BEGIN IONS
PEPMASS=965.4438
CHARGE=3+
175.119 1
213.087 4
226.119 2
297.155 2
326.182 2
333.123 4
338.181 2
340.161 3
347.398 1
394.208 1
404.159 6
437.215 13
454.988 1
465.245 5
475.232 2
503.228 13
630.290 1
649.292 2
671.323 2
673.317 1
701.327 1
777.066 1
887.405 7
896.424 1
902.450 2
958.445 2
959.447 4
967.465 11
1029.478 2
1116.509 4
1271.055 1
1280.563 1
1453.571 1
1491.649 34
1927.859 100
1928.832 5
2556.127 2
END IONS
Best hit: M(+15.99)GQAVPAPAGAPPGGQPDYSAAWAEYYR (confident, 99%)
Monoisotopic mass: 2893.3130 Da | Share of listed intensity explained: 92% | Taxon: Mus musculus | Precursor neutral mass: 2893.310 Da
Peak labels:
175.119 y1
338.181 y2
630.290 y4
701.327 y5
887.405 y6
958.445 y7
1029.478 y8
1116.509 y9
1491.649 y12
1927.859 y17
333.123 b3
404.159 b4
503.228 b5
671.323 b7
896.424 b10
967.465 b11
340.161 b4-CH4SO
475.232 a5
959.447 parent-H2O+++
213.087 PD internal
226.119 QP internal
297.155 APAG internal
394.208 PAPAG internal
437.215 PPGGQ internal
465.245 PAPAGA internal

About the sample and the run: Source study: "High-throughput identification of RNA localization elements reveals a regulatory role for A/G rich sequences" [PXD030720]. The sample was taken from Mus musculus. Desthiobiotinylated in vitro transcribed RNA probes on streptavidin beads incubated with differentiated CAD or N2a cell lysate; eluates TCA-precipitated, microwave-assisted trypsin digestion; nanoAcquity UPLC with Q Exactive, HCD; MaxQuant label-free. Recorded for this sample: material: RNA pull-down eluate from differentiated neuronal cell lysate; extract: desthiobiotinylated RNA affinity purification. enzyme=trypsin. Instrument | Q Exactive HF. Fragment m/z values are singly charged equivalents where a charge could be assigned, and as recorded otherwise.